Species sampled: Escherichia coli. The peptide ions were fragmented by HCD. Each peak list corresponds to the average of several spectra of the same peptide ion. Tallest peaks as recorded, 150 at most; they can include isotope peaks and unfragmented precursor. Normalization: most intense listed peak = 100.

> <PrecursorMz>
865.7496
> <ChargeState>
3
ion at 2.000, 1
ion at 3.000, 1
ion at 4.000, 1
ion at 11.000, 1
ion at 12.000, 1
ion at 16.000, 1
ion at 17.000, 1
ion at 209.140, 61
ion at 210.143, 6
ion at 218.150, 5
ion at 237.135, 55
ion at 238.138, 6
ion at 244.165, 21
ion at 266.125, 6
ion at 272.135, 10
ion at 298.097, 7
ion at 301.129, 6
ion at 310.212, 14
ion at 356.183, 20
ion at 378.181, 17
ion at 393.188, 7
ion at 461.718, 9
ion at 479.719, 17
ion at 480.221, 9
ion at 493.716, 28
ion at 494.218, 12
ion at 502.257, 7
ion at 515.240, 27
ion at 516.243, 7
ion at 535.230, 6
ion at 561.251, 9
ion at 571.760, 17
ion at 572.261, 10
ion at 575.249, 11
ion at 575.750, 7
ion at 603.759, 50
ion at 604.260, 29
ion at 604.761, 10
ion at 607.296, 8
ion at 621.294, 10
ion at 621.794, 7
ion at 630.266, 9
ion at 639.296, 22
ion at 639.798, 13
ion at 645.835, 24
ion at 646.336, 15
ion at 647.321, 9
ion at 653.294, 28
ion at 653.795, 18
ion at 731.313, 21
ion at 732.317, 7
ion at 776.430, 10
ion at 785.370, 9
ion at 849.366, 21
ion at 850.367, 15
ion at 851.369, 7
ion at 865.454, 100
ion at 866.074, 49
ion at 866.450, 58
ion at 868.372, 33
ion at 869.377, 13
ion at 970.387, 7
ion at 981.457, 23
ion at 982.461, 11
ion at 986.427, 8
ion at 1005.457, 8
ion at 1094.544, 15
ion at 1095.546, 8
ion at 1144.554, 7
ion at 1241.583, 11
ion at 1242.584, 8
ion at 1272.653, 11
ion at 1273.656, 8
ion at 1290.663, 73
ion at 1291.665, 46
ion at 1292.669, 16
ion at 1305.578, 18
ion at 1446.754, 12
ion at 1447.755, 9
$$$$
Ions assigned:
m/z 209.140: a2
m/z 210.143: a2 iso1
m/z 218.150: y2
m/z 237.135: b2
m/z 238.138: b2 iso1
m/z 266.125: int. HQ
m/z 298.097: int. HC(cam)
m/z 301.129: int. HY
m/z 310.212: int. PVI
m/z 356.183: b3-H2O
m/z 378.181: y3
m/z 493.716: b8(2+)
m/z 494.218: b8(2+) iso1
m/z 502.257: b4
m/z 515.240: y4
m/z 516.243: y4 iso1
m/z 575.249: b9(2+)
m/z 575.750: b9(2+) iso1
m/z 603.759: b10(2+)
m/z 604.260: b10(2+) iso1
m/z 604.761: b10(2+) iso2
m/z 630.266: y5
m/z 645.835: y11(2+)
m/z 646.336: y11(2+) iso1
m/z 653.294: b11(2+)
m/z 653.795: b11(2+) iso1
m/z 731.313: y6
m/z 732.317: y6 iso1
m/z 785.370: b7-CH4SO
m/z 849.366: b7
m/z 850.367: b7 iso1
m/z 851.369: b7 iso2
m/z 868.372: y7
m/z 869.377: y7 iso1
m/z 981.457: y8
m/z 982.461: y8 iso1
m/z 986.427: b8
m/z 1094.544: y9
m/z 1095.546: y9 iso1
m/z 1241.583: b11-CH4SO
m/z 1242.584: b11-CH4SO iso1
m/z 1272.653: y11-H2O
m/z 1273.656: y11-H2O iso1
m/z 1290.663: y11
m/z 1291.665: y11 iso1
m/z 1292.669: y11 iso2
m/z 1305.578: b11
m/z 1446.754: y13
m/z 1447.755: y13 iso1
Potential peptides:
1. HVHQM(ox)AEHYGVPVILHTDHC(cam)AK | 99%
Modified residues: oxidation on M5 and carbamidomethylation on C20; Chemical formula: C113H171N35O32S2; Theoretical neutral mass: 2594.2271 Da; Explained intensity: 68%; Protein's organism: Escherichia coli